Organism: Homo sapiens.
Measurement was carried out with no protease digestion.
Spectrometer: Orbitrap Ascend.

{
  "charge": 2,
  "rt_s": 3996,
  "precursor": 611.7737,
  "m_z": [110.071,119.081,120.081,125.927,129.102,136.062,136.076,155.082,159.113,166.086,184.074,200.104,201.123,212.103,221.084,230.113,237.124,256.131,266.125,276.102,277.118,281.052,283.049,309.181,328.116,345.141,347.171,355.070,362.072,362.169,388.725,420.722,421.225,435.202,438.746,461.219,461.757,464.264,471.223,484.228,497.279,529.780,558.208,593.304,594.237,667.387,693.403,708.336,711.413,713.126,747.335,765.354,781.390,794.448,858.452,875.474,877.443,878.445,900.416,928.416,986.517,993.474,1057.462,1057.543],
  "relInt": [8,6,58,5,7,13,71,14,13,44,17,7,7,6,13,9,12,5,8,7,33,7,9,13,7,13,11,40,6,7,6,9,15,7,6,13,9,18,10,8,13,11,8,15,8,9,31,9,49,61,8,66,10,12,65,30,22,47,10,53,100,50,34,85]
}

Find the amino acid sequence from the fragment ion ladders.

The precursor's neutral mass is 1221.533 Da, given m/z 611.7737 and charge 2+.

b ions, from the N-terminus, starting at a proton (1.007):
b2 266.125: +265.118 = a gap, perhaps H + Q
b4 464.264: +198.139 = tentatively V + V
b5 593.304: +129.040 = E
b6 708.336: +115.032 = D
b7 765.354: +57.018 = G
b8 928.416: +163.062 = Y
b9 1057.462: +129.046 = E
What is left from the last b ion to MH+ less water: 147.07 = F

Together the steps give {265.118}{198.139}EDGYEF, with each open stretch written as its mass.

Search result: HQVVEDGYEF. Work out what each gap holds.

Gap 265.118 -> HQ (265.117)
Gap 198.139 -> VV (198.137)
Peptide mass: 1221.530 Da (calculated).

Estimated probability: 99%
Peak annotations: 166.086 -> y1 | 266.125 -> b2 | 464.264 -> b4 | 593.304 -> b5 | 708.336 -> b6 | 765.354 -> b7 | 928.416 -> b8 | 1057.462 -> b9 | 277.118 -> y2-18 | 747.335 -> b7-18 | 900.416 -> a8 | 110.071 -> imm H | 120.081 -> imm F | 136.076 -> imm Y
Apparently also in the isolation window: RPGVSLTM[Oxidation]QAF, charge 2, m/z 611.82; its peaks: 237.124 -> y2 | 711.413 -> b7 | 858.452 -> b8 | 986.517 -> b9 | 1057.543 -> b10